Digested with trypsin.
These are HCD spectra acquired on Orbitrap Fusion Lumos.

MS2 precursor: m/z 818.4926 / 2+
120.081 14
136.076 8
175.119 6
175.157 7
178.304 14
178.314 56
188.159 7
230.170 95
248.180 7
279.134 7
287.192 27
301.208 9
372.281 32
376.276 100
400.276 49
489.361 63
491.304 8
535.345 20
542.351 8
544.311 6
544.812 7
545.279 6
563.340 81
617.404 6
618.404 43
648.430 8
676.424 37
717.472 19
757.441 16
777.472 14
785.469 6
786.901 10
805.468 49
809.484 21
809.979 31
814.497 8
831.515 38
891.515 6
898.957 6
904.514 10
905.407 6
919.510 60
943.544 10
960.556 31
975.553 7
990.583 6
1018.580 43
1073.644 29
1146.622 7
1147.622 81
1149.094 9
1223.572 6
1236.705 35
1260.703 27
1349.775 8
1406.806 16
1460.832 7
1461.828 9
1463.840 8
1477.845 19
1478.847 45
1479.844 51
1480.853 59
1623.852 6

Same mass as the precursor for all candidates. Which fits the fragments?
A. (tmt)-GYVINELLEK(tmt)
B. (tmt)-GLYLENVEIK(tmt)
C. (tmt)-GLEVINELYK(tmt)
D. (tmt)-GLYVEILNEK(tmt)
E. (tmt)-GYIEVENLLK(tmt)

Choice B, (tmt)-GLYLENVEIK(tmt). Matched fragment ions of the b and y series: 6 for A, 17 for B, 6 for C, 8 for D and 8 for E.

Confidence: high
Assigned peaks:
imm. Y	136.076
tag ion	230.170
b1	287.192
a2	372.281
y1	376.276
b2	400.276
y2	489.361
a3	535.345
b3	563.340
y3	618.404
a4	648.430
b4	676.424
y4	717.472
a5	777.472
b5	805.468
parent-H2O 2+	809.484
parent-NH3 2+	809.979
y5	831.515
a6	891.515
b6	919.510
y6	960.556
a7	990.583
b7	1018.580
y7	1073.644
b8	1147.622
y8	1236.705
b9	1260.703